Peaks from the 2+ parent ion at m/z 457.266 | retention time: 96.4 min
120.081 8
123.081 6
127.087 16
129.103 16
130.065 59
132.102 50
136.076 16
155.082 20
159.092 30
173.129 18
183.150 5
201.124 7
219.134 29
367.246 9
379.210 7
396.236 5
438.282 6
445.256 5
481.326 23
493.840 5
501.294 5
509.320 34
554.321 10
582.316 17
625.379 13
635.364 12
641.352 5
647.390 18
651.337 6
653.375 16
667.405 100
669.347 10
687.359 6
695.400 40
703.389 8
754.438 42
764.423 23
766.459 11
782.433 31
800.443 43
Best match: LPRAAWSL, probability 99%
Molecular formula: C43H68N12O10 | Monoisotopic mass: 912.5181 Da | Matched intensity: 65% | Cleavages seen: 7 of 7 | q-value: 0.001 | From protein: Cytochrome c oxidase subunit 4 isoform 2, mitochondrial (COX4I2, Q96KJ9) | Measured neutral mass: 912.517 Da
Assignments: 132.102: y1 +L; 219.134: y2 +S; 703.389: y6; 800.443: y7 +P; 367.246: b3 +LPR; 438.282: b4 +A; 509.320: b5 +A; 695.400: b6 +W; 782.433: b7 +S; 201.124: y2-H2O; 764.423: b7-H2O; 183.150: a2; 481.326: a5; 667.405: a6; 754.438: a7; 396.236: internal PRAA; 582.316: internal PRAAW; 669.347: internal PRAAWS; 159.092: Imm-W

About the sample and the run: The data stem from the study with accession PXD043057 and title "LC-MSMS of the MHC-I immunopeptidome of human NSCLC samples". The sample is from Homo sapiens. Recorded for this sample: material: lung tumor tissue; clinical group: non-small cell lung carcinoma; extract: MHC class I immunoprecipitation (W6/32), eluted peptides. No protease step here; the peptides were measured undigested. Analysis was carried out on orbitrap.